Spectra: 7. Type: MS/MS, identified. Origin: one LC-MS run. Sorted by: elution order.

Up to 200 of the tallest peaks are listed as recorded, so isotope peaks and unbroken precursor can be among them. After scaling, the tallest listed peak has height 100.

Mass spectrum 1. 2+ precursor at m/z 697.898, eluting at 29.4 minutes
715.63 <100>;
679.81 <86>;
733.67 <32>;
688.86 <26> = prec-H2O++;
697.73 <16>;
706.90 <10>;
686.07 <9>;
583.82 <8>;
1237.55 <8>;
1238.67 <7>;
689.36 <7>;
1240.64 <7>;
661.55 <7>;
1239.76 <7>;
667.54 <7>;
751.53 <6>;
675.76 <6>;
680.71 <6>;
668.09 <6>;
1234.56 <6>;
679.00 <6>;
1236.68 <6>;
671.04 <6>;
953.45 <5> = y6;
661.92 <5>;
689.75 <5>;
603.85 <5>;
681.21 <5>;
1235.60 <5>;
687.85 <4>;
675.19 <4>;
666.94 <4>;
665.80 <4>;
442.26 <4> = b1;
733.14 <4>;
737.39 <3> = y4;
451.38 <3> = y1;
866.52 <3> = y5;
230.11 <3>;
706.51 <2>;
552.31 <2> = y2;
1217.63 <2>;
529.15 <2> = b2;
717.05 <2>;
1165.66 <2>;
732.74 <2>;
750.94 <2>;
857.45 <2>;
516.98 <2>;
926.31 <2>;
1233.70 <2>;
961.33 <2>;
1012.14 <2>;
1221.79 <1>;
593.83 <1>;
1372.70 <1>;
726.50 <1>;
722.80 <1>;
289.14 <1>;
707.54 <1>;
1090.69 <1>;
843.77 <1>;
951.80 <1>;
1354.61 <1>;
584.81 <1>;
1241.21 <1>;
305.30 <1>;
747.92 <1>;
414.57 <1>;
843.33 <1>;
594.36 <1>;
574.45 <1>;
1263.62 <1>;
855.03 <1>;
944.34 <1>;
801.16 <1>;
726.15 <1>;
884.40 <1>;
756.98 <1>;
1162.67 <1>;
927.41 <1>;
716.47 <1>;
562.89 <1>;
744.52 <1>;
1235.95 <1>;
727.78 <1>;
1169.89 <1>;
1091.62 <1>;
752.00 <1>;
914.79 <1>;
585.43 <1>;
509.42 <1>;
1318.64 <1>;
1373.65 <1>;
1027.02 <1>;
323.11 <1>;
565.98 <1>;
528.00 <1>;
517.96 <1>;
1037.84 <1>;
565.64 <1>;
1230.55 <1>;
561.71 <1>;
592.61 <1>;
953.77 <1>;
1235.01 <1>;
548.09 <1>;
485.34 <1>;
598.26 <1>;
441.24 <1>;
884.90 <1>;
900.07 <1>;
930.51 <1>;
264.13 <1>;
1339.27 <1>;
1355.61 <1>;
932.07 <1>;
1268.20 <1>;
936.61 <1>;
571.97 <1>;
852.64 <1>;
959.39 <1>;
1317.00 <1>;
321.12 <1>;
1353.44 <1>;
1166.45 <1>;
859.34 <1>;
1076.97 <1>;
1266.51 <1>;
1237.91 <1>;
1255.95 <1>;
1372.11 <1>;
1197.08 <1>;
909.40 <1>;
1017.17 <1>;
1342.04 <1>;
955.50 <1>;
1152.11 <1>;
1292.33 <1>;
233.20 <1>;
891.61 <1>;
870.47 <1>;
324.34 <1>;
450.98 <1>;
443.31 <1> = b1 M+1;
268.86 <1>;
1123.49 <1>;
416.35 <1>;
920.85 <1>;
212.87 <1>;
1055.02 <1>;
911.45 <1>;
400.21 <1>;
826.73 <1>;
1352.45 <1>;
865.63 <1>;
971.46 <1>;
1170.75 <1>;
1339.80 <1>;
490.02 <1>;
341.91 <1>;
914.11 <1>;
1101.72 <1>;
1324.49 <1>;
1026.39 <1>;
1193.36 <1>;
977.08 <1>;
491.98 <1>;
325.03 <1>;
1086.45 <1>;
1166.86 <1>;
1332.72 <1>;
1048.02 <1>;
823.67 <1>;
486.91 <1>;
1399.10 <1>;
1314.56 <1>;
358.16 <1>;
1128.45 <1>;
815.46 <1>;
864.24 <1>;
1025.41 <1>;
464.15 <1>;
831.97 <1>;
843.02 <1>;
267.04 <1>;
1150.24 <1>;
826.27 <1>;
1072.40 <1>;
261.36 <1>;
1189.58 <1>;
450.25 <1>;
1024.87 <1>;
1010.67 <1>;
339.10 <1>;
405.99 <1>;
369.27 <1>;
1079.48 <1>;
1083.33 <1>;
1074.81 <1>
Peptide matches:
- (+304.21)-HSENATK(+304.21) - 90%
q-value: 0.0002

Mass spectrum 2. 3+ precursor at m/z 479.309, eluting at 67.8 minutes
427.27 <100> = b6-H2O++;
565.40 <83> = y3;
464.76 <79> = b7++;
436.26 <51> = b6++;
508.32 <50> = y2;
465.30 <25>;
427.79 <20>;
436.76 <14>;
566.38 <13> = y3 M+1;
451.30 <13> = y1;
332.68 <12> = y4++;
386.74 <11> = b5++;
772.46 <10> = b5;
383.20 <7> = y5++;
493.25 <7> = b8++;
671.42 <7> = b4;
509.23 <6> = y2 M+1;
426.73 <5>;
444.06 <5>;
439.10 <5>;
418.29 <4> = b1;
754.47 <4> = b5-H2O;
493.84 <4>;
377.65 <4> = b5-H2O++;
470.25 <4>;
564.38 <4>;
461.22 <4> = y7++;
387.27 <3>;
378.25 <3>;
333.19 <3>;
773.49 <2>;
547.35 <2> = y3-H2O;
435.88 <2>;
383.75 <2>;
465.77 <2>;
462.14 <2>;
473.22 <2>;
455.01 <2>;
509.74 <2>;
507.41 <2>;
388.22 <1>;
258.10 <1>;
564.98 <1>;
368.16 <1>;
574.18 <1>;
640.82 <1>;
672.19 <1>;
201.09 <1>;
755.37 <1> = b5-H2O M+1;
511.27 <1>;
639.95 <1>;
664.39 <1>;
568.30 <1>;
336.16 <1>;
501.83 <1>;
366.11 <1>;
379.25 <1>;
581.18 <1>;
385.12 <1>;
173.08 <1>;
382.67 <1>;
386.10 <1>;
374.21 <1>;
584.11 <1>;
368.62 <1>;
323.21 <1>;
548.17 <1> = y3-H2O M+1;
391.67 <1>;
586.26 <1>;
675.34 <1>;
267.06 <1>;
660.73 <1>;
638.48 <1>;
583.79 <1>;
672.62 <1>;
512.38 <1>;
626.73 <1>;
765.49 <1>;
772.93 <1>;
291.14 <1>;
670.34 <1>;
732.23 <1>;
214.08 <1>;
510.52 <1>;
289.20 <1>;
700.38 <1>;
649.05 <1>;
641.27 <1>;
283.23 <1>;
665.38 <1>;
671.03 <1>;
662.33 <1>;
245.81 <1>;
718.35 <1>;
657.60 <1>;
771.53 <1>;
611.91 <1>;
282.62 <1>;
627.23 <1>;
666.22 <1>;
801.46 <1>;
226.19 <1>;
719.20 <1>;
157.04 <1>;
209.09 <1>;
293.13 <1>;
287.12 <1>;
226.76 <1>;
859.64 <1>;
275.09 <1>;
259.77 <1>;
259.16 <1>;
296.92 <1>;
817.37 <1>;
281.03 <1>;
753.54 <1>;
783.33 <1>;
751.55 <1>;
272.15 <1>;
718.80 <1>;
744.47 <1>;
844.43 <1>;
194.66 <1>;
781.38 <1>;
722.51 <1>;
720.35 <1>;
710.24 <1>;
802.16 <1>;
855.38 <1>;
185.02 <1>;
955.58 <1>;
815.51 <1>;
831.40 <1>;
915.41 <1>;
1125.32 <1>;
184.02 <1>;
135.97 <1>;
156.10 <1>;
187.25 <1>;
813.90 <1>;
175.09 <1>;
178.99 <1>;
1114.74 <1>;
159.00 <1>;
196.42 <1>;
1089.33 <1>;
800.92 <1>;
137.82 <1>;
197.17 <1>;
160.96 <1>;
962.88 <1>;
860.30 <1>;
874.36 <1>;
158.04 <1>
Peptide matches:
- (+304.21)-IPGVTVGGK(+304.21) - 99%
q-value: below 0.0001

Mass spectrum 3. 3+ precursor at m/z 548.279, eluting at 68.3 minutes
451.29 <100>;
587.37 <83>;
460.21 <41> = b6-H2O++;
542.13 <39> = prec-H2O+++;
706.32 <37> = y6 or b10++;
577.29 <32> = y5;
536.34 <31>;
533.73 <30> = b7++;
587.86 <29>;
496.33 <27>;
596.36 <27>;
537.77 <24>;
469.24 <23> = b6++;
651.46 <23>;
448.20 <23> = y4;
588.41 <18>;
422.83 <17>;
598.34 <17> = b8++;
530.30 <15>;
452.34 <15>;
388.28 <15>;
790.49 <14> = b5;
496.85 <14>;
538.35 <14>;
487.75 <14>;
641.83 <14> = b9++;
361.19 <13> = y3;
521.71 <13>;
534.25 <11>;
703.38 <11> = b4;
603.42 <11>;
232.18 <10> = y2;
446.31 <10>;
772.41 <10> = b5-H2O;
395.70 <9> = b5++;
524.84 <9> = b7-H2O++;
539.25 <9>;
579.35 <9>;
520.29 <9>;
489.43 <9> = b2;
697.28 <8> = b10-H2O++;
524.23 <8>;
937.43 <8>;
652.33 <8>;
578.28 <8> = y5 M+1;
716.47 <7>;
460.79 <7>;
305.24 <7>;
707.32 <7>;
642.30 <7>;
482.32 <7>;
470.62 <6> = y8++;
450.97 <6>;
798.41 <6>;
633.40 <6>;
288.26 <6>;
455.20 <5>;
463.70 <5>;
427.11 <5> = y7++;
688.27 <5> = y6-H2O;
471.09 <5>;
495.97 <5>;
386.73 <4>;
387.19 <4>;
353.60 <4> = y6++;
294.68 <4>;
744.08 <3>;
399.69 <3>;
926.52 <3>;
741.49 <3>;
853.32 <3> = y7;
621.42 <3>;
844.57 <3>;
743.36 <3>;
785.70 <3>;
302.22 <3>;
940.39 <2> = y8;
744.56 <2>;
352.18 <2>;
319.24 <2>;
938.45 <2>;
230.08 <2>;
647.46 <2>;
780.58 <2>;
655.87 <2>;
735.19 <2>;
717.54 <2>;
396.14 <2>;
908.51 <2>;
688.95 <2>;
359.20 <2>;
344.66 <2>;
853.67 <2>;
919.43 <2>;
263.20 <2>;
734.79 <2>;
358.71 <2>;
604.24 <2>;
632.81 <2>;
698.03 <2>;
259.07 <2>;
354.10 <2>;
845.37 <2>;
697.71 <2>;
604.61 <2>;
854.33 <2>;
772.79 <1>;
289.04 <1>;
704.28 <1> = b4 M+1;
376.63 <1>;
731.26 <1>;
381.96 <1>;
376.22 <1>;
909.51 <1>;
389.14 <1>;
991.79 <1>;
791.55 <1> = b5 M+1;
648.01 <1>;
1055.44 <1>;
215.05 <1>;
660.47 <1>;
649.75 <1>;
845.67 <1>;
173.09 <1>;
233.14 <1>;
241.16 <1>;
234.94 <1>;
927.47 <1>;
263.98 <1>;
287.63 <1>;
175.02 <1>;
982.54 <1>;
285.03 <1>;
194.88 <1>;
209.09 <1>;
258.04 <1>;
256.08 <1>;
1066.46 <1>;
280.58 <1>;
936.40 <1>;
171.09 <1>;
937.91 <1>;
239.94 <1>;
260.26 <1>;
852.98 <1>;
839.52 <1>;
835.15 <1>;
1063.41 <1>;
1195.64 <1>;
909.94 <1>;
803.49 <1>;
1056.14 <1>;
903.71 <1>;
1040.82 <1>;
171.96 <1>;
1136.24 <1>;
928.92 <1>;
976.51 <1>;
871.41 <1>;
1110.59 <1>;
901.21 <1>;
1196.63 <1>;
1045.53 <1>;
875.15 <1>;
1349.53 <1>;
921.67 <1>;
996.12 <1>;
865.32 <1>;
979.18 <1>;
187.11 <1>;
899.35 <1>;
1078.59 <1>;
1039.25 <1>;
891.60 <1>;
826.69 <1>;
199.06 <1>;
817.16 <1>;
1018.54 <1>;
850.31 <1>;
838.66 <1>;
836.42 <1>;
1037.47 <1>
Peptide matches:
- (+304.21)-ALVDSFEESEGR - 99%
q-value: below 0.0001

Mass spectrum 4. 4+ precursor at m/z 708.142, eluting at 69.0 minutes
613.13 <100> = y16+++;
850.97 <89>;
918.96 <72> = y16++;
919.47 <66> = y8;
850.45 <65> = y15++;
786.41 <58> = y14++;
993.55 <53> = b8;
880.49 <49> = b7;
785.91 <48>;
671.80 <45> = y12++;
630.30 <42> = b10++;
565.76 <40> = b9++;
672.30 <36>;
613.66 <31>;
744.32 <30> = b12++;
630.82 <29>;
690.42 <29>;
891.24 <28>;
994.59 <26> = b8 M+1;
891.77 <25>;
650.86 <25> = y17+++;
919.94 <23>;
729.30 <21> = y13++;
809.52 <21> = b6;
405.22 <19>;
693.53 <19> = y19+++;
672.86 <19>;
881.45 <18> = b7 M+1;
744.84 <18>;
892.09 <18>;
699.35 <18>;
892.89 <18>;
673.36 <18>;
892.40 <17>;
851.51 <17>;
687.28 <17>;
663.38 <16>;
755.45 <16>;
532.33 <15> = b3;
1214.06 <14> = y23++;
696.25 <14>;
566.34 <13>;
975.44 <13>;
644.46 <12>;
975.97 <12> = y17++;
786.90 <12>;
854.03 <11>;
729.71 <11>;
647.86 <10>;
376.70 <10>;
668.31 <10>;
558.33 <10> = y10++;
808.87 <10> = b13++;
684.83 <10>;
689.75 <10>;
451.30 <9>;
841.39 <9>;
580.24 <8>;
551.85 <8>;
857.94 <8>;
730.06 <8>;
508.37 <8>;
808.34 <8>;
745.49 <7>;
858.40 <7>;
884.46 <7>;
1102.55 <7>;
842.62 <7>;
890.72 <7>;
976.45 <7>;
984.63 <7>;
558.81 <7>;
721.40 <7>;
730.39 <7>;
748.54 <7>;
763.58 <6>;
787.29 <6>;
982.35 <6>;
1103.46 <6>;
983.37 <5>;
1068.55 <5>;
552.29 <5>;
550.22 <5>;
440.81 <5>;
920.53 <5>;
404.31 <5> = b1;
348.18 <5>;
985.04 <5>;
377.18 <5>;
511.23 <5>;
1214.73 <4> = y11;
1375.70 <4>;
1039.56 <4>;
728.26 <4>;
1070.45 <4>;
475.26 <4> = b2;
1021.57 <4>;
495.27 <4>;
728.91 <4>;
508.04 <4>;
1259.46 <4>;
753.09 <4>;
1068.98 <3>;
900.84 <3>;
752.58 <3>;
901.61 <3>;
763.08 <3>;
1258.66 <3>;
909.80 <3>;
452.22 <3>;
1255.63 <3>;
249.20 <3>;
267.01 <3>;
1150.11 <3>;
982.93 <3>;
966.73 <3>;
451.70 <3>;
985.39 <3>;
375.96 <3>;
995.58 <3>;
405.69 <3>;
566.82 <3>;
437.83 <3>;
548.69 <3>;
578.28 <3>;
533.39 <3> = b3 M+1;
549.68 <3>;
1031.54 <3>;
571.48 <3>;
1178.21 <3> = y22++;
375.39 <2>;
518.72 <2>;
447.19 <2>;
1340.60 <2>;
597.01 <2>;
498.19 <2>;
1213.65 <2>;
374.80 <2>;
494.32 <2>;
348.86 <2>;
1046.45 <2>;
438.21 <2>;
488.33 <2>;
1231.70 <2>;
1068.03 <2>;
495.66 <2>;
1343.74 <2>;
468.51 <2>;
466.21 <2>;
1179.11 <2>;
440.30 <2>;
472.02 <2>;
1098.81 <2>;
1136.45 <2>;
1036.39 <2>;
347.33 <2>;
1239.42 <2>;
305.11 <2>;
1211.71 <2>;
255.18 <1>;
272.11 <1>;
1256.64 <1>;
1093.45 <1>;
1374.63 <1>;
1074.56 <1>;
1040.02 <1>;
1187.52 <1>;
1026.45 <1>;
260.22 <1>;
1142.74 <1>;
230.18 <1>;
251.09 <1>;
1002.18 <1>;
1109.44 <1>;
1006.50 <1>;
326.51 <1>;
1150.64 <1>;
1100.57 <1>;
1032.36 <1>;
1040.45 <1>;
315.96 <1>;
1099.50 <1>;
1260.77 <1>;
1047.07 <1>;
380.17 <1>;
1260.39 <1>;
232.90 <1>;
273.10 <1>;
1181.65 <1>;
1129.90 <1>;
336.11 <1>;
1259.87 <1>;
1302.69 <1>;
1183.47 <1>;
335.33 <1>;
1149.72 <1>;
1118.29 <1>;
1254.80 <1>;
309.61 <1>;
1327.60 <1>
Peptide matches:
- (+304.21)-VAGYGGALHELDQVPVRPSIGHPR - 99%
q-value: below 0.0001

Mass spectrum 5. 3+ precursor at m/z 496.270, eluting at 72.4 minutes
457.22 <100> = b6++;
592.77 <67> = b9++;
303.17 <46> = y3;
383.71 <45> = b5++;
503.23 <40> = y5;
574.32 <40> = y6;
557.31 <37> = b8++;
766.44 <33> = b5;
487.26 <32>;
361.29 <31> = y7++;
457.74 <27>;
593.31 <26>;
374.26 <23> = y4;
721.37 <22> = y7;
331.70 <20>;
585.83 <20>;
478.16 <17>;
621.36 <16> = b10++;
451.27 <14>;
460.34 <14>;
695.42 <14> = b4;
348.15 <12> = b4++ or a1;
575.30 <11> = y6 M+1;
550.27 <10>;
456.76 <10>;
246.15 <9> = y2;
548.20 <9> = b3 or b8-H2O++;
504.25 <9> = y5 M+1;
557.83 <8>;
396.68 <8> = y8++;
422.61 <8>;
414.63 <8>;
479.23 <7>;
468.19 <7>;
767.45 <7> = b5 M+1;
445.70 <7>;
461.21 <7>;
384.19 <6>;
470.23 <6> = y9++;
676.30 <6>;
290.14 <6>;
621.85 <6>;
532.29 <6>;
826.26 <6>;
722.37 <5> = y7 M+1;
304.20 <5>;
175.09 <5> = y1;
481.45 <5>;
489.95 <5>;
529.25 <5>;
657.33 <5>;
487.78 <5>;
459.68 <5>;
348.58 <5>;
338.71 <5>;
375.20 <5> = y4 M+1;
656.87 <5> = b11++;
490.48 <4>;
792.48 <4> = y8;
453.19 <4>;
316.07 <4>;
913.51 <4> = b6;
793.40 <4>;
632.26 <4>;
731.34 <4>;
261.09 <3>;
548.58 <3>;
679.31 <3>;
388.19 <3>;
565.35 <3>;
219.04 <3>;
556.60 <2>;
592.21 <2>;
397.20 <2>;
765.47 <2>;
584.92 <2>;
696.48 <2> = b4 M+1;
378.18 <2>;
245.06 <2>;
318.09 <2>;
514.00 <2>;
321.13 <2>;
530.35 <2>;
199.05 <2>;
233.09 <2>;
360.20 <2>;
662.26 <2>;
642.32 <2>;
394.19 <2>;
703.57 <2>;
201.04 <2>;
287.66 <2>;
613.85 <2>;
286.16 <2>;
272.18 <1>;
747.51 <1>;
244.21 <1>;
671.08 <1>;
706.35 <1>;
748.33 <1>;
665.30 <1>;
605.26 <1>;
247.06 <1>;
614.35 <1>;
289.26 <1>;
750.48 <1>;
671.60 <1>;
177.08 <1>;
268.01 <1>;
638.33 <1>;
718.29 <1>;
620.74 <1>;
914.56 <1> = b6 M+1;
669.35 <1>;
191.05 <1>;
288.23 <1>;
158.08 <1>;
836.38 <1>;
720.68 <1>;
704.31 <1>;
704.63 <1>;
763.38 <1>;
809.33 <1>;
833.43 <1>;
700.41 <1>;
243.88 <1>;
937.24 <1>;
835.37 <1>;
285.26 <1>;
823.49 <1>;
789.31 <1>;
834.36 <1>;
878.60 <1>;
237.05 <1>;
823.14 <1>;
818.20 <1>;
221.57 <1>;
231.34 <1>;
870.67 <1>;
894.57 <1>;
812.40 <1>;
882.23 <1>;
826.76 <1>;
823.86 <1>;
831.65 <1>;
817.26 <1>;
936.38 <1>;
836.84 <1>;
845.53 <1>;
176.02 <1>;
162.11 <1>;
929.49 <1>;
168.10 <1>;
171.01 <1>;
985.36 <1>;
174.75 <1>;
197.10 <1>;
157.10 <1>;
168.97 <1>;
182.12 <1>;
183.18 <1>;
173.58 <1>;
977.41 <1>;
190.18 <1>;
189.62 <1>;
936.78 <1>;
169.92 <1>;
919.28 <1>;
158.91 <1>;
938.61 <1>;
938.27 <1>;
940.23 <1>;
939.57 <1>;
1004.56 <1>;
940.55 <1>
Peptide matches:
- (+304.21)-ATAFAFAEAGAR - 99%
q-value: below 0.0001

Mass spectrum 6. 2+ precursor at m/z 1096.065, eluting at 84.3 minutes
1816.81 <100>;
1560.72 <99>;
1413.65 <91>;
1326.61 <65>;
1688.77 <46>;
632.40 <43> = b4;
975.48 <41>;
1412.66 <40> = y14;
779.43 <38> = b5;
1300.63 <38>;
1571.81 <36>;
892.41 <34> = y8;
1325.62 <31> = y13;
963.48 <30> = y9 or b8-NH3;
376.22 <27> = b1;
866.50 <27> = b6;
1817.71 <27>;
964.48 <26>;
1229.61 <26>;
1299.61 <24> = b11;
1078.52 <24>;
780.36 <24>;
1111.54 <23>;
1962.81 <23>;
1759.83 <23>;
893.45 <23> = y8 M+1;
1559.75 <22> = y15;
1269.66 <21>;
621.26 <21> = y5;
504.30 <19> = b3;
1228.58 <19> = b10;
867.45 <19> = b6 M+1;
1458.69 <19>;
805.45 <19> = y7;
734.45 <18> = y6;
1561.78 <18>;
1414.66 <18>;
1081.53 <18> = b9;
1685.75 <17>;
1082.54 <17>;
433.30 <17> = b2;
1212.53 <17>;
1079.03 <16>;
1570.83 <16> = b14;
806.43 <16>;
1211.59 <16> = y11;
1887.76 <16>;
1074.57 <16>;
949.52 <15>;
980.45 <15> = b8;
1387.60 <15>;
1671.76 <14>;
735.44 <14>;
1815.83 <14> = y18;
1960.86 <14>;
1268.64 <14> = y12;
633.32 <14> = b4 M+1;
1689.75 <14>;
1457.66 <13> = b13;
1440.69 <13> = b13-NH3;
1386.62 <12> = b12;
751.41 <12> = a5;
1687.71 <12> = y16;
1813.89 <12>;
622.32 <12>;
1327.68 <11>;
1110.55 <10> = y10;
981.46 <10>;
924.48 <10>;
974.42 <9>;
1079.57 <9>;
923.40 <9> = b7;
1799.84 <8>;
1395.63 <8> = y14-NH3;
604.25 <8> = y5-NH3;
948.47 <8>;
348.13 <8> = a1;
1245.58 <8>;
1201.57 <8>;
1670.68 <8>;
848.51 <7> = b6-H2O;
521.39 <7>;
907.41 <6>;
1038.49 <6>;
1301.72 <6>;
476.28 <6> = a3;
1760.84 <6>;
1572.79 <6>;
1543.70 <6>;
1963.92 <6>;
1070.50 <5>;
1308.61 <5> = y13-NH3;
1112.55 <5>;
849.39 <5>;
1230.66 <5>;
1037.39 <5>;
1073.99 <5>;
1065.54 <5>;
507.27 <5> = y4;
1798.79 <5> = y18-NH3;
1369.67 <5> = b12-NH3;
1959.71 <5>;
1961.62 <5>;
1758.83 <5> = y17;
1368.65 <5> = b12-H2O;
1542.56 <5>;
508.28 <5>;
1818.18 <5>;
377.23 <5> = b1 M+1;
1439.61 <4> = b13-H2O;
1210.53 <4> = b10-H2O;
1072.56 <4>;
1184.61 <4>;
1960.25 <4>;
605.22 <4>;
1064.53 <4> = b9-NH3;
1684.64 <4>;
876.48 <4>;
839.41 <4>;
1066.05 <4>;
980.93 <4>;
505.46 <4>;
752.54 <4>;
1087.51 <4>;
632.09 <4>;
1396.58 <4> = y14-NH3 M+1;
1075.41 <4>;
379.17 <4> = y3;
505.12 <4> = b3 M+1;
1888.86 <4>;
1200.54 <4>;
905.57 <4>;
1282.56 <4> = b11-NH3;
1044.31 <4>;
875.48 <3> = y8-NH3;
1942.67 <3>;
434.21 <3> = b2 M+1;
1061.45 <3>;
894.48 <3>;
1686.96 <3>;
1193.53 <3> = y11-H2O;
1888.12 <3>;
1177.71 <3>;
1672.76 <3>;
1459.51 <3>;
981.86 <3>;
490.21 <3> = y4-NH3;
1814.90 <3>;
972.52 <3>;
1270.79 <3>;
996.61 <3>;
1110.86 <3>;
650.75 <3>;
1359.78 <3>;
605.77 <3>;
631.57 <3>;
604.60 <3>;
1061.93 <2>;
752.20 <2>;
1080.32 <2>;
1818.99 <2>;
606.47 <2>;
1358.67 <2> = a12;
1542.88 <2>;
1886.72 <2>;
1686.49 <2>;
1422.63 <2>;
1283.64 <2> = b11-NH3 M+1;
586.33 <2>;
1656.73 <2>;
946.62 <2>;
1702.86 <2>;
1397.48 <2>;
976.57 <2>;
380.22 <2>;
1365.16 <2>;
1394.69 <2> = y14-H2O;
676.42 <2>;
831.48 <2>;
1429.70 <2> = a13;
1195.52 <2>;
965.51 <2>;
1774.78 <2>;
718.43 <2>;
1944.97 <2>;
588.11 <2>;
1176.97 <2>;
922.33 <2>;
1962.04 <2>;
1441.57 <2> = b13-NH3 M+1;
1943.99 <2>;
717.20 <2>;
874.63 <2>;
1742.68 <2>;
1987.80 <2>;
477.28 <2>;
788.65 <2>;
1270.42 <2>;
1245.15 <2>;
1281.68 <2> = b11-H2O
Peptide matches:
- (+304.21)-AGAQFSGGTFASALNQFGR - 99%
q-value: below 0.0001

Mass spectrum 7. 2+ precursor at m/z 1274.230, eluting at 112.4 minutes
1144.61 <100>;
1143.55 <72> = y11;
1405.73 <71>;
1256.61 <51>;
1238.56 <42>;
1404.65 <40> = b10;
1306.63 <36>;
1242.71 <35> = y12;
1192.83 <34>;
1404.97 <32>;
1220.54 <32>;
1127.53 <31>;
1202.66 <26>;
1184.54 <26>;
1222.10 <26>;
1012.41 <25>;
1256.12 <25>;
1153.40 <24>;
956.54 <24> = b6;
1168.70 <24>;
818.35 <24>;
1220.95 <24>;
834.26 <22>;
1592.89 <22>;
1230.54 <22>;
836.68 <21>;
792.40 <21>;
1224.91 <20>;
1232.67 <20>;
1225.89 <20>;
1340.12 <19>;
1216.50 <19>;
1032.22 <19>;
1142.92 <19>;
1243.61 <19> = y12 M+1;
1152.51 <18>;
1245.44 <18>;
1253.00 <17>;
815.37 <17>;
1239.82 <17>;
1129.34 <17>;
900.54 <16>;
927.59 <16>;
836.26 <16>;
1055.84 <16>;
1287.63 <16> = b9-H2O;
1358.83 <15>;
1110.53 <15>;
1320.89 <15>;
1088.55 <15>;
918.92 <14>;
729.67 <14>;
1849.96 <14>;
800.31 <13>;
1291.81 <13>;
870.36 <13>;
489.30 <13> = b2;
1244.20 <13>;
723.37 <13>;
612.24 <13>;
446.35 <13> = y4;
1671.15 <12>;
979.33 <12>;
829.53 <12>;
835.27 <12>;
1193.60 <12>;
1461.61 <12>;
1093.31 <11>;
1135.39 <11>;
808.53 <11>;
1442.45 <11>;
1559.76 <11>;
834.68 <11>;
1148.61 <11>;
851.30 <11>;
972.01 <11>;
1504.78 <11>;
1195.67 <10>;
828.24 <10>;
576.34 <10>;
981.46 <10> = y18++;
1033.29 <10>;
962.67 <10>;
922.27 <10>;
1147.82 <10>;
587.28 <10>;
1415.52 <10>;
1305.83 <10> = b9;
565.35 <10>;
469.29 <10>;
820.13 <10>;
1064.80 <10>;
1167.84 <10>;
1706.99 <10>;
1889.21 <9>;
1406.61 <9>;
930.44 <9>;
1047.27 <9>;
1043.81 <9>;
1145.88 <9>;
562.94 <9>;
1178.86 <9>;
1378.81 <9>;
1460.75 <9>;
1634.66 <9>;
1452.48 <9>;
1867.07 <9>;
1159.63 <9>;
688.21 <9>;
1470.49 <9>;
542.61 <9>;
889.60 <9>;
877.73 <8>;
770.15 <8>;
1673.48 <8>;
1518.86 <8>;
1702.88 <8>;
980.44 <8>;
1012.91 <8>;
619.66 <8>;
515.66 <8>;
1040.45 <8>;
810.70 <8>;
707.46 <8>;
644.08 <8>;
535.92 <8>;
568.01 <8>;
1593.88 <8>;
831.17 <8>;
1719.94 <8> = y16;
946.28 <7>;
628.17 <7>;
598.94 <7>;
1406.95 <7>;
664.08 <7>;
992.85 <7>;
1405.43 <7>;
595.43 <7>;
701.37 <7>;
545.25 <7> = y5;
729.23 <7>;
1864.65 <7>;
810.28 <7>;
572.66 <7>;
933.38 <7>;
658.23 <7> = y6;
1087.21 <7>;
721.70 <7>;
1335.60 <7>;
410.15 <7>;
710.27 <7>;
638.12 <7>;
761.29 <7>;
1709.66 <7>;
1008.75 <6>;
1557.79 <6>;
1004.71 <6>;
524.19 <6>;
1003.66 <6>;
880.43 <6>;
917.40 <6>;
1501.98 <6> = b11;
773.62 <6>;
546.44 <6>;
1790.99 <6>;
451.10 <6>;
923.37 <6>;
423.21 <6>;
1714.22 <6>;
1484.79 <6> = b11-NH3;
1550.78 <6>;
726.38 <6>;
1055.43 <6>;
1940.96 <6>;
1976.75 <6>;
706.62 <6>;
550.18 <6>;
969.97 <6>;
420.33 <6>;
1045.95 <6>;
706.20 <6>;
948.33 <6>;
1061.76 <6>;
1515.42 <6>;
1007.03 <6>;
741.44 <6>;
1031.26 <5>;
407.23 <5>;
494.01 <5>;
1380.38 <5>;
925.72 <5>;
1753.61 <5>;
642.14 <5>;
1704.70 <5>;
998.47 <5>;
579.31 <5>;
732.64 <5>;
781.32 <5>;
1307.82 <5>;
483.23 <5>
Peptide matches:
- (+304.21)-ALPLEQYSVVPGFLALVGDVR - 90%
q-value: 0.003

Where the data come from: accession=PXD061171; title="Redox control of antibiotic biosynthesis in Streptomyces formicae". Taxon: Streptomyces formicae. Conditions of this sample: material: whole-cell biomass; medium: SFM agar; time: 5 days growth. Proteolytic enzyme: trypsin. Mass spectrometer Orbitrap Eclipse, fragmentation CID. Fragment m/z values are accurate only to about 0.5.